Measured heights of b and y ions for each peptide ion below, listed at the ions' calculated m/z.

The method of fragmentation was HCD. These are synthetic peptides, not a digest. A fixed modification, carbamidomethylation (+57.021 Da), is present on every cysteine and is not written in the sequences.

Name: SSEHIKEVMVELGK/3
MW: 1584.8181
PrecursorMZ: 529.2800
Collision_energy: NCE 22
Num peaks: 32
147.113 16 y1
175.071 18 b2
204.134 14 y2
273.168 6 y5 2+
317.218 21 y3
338.689 12 y6 2+
341.680 10 b6 2+
388.223 9 y7 2+
406.201 28 b7 2+
441.173 9 b4
446.261 34 y4
452.744 10 y8 2+
455.735 100 b8 2+
516.792 25 y9 2+
521.255 69 b9 2+
545.329 79 y5
554.257 24 b5
570.790 23 b10 2+
573.334 25 y10 2+
635.311 22 b11 2+
641.863 45 y11 2+
676.370 85 y6
682.352 18 b6
691.853 12 b12 2+
706.384 48 y12 2+
720.364 13 b13 2+
749.900 21 y13 2+
775.438 22 y7
811.394 14 b7
904.481 15 y8
910.463 12 b8
1041.503 4 b9

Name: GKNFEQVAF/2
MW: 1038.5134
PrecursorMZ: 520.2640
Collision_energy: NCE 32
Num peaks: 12
166.086 100 y1
186.124 10 b2
237.123 38 y2
288.642 2 b5 2+
300.167 3 b3
352.672 8 b6 2+
402.206 3 b7 2+
447.235 4 b4
576.278 9 b5
704.336 33 b6
803.405 34 b7
874.442 15 b8

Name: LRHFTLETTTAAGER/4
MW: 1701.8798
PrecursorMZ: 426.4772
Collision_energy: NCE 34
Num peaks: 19
175.119 100 y1
204.129 2 b3 2+
216.614 4 y4 2+
270.192 22 b2
277.664 5 b4 2+
304.162 6 y2
328.187 22 b5 2+
361.183 69 y3
384.729 17 b6 2+
407.251 23 b3
432.220 88 y4
449.251 43 b7 2+
499.775 14 b8 2+
503.257 47 y5
554.320 10 b4
604.305 15 y6
655.367 18 b5
768.452 12 b6
897.494 11 b7

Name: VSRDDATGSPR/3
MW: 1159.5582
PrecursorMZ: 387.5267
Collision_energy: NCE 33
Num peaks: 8
175.119 32 y1
272.172 28 y2
359.204 14 y3
416.225 100 y4
517.273 30 y5
531.252 77 y10 2+
573.263 66 b5
644.300 25 b6

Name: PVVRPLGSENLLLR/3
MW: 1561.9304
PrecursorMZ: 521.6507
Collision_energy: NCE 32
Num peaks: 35
175.119 8 y1
197.128 14 b2
201.147 1 y3 2+
226.653 3 b4 2+
257.689 1 y4 2+
275.179 1 b5 2+
288.203 8 y2
296.197 1 b3
314.711 1 y5 2+
331.721 2 b6 2+
360.232 2 b7 2+
401.287 18 y3
403.748 4 b8 2+
452.298 2 b4
468.269 5 b9 2+
514.371 9 y4
525.291 8 b10 2+
556.327 2 y10 2+
581.833 2 b11 2+
628.414 16 y5
634.378 7 y11 2+
638.375 1 b12 2+
662.435 2 b6
683.912 100 y12 2+
719.456 4 b7
733.446 76 y13 2+
757.457 4 y6
806.488 4 b8
844.489 2 y7
901.510 3 y8
935.531 4 b9
1014.594 1 y9
1049.574 4 b10
1111.647 4 y10
1162.658 1 b11

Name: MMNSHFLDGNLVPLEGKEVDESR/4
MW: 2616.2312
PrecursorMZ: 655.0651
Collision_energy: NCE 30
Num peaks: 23
175.119 3 y1
262.151 3 y2
391.194 6 y3
420.214 15 y11 3+
460.228 3 y8 2+
506.221 2 y4
524.749 9 y9 2+
574.237 7 b10 2+
581.291 12 y10 2+
605.289 8 y5
629.817 100 y11 2+
679.352 10 y12 2+
734.332 9 y6
748.291 3 b6
785.724 3 y21 3+
786.036 3 b21 3+
861.375 3 b7
862.427 2 y7
919.448 15 y8
1048.491 16 y9
1147.466 15 b10
1258.627 9 y11
1260.550 6 b11